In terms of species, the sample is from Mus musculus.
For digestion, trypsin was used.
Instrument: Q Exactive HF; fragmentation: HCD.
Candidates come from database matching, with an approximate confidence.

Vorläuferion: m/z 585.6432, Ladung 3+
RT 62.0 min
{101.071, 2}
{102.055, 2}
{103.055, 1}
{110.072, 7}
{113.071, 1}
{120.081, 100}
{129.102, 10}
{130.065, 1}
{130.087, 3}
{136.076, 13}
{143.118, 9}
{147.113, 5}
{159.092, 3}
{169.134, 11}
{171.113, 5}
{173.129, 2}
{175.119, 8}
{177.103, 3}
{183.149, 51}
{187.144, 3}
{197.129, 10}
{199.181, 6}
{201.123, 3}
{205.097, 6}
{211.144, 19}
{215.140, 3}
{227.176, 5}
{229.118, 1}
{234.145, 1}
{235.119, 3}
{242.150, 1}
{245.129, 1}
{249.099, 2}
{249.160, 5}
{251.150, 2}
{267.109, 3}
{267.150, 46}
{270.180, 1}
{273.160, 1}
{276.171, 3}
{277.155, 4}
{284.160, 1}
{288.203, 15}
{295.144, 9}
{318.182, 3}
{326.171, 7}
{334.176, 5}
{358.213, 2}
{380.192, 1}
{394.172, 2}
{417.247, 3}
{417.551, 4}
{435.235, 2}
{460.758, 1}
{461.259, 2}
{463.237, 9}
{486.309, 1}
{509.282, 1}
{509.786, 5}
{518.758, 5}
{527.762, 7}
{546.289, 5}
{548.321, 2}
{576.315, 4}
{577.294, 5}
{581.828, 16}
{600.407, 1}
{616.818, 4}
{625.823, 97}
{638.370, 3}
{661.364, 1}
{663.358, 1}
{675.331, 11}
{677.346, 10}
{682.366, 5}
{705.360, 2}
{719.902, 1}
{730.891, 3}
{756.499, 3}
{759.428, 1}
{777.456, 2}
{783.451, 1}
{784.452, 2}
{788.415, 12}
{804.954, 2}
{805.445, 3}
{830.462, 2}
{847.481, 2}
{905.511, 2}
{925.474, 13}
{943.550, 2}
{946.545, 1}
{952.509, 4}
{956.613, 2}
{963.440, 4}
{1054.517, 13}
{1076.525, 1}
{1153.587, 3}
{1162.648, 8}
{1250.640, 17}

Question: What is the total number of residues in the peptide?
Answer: 14 residues long.

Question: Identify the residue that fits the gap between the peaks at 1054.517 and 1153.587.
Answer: With a residue mass of 99.068, valine (V) matches the gap of 99.070.

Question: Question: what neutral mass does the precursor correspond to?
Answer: 1753.908 Da [(m/z − 1.00728) × 3].

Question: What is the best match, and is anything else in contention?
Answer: FFPIPVEHLEEEIR (confident)

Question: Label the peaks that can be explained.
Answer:
- imm(E), 102.055
- imm(H), 110.072
- imm(F), 120.081
- internal PV-CO, 169.134
- y1, 175.119
- internal PI-CO, 183.149
- internal PV, 197.129
- internal VE-CO, 201.123
- internal PI, 211.144
- internal VE, 229.118
- internal FP, 245.129
- internal EH-H2O, 249.099
- internal HL, 251.150
- internal EH, 267.109
- a2, 267.150
- y2, 288.203
- b2, 295.144
- internal PVE, 326.171
- internal FPI, 358.213
- internal EHL, 380.192
- y3, 417.247
- y7^2, 463.237
- y8-H2O^2, 518.758
- y8^2, 527.762
- y4, 546.289
- internal PVEHL, 576.315
- y9^2, 577.294
- y10-H2O^2, 616.818
- y10^2, 625.823
- y5, 675.331
- y11^2, 682.366
- internal PVEHLE, 705.360
- y12^2, 730.891
- y6, 788.415
- y7, 925.474
- y8, 1054.517
- y9, 1153.587
- y10, 1250.640